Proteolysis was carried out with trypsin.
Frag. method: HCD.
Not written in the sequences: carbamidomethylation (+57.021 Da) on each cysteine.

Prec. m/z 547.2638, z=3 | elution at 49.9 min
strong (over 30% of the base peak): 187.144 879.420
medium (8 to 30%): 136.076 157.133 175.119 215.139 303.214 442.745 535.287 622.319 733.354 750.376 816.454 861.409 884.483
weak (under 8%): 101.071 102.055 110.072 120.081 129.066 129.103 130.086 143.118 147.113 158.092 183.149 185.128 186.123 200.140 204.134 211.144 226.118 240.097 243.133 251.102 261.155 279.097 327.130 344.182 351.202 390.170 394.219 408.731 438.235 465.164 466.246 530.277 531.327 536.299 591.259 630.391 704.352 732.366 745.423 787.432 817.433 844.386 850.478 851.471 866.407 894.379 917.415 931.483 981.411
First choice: AIENDSCPHELINK (prob. 65%)
Precursor neutral mass: 1638.770 Da
What each peak is:
- y1+, 147.11
- y2+, 261.16
- y7+, 850.48
- b2+, 185.13
- y1-H2O+, 129.10
- y1-NH3+, 130.09
- a2+, 157.13
- imm. E, 102.06
- imm. H, 110.07